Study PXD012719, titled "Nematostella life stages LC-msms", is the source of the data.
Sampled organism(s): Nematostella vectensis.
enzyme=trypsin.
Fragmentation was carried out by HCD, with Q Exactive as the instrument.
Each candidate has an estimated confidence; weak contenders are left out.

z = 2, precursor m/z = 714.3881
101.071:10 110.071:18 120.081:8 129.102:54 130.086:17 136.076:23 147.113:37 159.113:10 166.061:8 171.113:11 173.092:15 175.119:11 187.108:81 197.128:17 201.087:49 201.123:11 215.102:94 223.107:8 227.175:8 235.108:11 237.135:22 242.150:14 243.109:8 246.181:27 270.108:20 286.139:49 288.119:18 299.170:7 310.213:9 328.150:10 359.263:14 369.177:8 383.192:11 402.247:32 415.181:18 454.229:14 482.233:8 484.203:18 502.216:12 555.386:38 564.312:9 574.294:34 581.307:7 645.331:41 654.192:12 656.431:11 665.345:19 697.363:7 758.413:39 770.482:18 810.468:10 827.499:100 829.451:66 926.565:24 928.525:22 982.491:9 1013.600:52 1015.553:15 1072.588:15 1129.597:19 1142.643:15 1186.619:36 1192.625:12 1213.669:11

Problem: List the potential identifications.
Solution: GALGGGSVALAGDGGLR
ID confidence: high, 99%

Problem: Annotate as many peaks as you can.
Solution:
  101.071 a2+
  175.119 y1+
  242.150 b3+
  299.170 b4+
  402.247 y4+
  482.233 b7-H2O+
  574.294 y6+
  581.307 b8-H2O+
  645.331 y7+
  758.413 y8+
  829.451 y9+
  928.525 y10+
  1015.553 y11+
  1129.597 y13+
  1186.619 y14+

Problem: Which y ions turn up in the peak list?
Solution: y1, y4, y6, y7, y8, y9, y10, y11, y13 and y14.

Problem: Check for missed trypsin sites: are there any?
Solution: None.

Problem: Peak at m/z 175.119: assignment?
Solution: The ion y1+ accounts for m/z 175.119: the last residue (R), charge 1+.

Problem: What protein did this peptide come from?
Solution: PB1 domain-containing protein (NEMVEDRAFT_v1g243127, A7S631), residues 166 to 182.